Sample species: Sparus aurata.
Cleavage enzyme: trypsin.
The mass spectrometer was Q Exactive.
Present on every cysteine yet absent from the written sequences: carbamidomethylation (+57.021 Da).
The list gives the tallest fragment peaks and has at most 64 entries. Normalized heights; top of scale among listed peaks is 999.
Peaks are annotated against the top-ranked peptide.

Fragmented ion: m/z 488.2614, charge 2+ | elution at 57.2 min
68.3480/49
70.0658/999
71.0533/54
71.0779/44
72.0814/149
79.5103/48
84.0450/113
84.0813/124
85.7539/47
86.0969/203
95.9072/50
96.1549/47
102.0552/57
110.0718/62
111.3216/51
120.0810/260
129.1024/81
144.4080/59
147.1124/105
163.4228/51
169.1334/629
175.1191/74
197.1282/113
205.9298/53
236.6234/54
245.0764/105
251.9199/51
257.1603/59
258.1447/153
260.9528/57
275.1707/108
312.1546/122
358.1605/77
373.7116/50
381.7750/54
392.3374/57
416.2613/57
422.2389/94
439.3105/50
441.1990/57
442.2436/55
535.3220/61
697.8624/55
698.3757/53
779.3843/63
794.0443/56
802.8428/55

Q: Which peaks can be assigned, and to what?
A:
y(1) +K: 147.1124
y(2) +Q: 275.1707
y(3) +F: 422.2389
y(4) +L: 535.3220
y(6) +DE: 779.3843
b(2) +PV: 197.1282
b(3) +D: 312.1546
b(4) +E: 441.1990
y(1)-H2O: 129.1024
y(2)-H2O: 257.1603
y(2)-NH3: 258.1447
a(2): 169.1334
internal DE: 245.0764
internal DEL: 358.1605
imm(P): 70.0658
imm(V): 72.0814
imm(E-H2O): 84.0450
imm(K-NH3): 84.0813
imm(L/I): 86.0969
imm(E): 102.0552
imm(F): 120.0810

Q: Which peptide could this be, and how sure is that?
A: PVDELFQK (confidence 99%)

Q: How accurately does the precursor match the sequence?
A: The m/z calculates to 488.2609, so the error is +1.0 ppm.